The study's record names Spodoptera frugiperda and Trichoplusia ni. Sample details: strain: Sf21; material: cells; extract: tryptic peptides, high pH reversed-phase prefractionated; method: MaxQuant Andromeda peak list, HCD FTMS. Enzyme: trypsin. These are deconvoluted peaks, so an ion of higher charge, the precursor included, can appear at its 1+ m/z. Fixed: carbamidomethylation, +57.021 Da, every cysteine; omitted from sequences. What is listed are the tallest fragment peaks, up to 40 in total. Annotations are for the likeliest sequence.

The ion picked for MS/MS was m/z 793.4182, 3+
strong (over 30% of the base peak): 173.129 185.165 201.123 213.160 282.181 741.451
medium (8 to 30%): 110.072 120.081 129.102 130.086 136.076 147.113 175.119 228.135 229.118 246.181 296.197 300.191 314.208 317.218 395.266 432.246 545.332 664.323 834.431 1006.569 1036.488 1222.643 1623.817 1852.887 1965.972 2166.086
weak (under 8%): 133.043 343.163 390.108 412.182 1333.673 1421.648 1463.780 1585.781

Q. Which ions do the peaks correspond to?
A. 147.113 = y1 +K; 246.181 = y2 +V; 317.218 = y3 +A; 432.246 = y4 +D; 545.332 = y5 +I; 741.451 = y7 +PV; 1006.569 = y9 +HQ; 1222.643 = y11 +SE; 1463.780 = y13 +LQ; 1623.817 = y14 +C; 1852.887 = y16 +ND; 1965.972 = y17 +L; 2166.086 = y19 +SI; 213.160 = b2 +VI; 300.191 = b3 +S; 129.102 = y1-18; 130.086 = y1-17; 1333.673 = y12-17; 282.181 = b3-18; 395.266 = b4-18; 185.165 = a2; 173.129 = int. IS-28; 201.123 = int. IS; 228.135 = int. LN; 229.118 = int. ID; 296.197 = int. ISI-18; 314.208 = int. ISI; 343.163 = int. LND; 390.108 = int. NDC; 110.072 = imm(H); 133.043 = imm(C(cam))

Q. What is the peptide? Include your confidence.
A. VISILNDCLQSEHQPVIDAVK - 0.99

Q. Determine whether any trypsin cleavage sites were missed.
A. No missed cleavages.